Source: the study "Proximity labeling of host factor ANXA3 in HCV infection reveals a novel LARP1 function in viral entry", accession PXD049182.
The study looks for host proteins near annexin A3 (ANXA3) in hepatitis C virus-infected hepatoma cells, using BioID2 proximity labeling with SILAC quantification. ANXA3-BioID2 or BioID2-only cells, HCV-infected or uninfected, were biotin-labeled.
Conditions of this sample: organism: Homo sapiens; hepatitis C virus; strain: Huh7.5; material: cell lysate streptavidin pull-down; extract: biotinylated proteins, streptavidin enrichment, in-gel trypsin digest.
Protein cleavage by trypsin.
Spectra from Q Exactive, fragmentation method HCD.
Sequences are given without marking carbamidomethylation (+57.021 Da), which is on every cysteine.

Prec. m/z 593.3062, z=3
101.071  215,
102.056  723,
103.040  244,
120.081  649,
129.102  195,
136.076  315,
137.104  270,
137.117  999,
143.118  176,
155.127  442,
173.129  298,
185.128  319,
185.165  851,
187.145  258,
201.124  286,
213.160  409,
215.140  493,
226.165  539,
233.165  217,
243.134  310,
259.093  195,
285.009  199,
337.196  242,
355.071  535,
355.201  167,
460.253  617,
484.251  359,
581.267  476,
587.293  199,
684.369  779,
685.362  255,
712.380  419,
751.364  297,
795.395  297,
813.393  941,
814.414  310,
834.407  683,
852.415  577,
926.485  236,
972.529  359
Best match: K[+8.0142]VDDDLGTIESLEEAK[+8.0142] (high)
Elemental formula: C62[13C]12H124N14[15N]4O31
Error: +0.2 ppm
Backbone bonds with an ion: 9 of 15
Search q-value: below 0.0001
Protein match: Myosin-10 (MYH10, P35580)
Location: 1379-1394
Observed mass: 1776.897 Da
Ion assignments:
m/z 137.117: y1-H2O+
m/z 813.393: y7+
m/z 684.369: y6+
m/z 102.056: E immonium
m/z 834.407: b8-H2O+
m/z 852.415: b8+
m/z 226.165: y2+
m/z 581.267: b5+
m/z 155.127: y1+
m/z 484.251: y4+
m/z 795.395: y7-H2O+
m/z 751.364: b7+
m/z 337.196: y3-H2O+
m/z 926.485: y8+
m/z 587.293: prec-H2O+++
m/z 355.201: y3+